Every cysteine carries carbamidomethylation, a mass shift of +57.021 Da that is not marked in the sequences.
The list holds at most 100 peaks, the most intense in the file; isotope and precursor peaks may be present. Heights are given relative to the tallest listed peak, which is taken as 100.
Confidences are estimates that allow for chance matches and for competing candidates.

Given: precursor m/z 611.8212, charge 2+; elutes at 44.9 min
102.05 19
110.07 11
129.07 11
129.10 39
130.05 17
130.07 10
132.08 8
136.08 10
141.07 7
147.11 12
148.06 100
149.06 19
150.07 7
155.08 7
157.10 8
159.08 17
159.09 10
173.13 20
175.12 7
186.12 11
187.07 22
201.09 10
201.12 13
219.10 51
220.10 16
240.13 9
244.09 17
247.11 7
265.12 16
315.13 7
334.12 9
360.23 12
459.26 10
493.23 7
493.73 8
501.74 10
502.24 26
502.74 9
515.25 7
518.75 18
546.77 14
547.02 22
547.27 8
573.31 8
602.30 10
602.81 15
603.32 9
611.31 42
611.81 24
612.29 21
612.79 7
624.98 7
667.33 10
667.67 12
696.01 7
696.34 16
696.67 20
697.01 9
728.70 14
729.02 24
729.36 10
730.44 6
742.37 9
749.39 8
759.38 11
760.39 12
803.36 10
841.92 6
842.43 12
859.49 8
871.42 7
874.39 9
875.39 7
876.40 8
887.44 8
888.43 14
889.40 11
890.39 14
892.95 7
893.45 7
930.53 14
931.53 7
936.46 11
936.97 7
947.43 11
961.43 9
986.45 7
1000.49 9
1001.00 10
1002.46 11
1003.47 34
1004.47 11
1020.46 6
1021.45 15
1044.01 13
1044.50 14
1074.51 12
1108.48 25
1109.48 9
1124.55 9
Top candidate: EYAEDNLKLK (highly likely)
PTMs: none
Monoisotopic mass: 1221.6241 Da
Precursor mass error: +3.0 ppm
Backbone bonds with an ion: 4 of 9
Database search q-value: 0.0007
Assigned peaks: 147.11 is y1 | 730.44 is y6 | 859.49 is y7 | 930.53 is y8 | 129.10 is y1-18 | 102.05 is a1 | 265.12 is a2 | 602.81 is precursor-18^2 | 136.08 is imm(Y) | 603.32 is precursor-18^2 M+1 | 931.53 is y8 M+1

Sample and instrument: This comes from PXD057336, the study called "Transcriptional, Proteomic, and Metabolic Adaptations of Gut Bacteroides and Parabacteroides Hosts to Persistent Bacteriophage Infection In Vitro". The digestion used trypsin. MS instrument: Orbitrap Exploris 480 | fragmentation: HCD.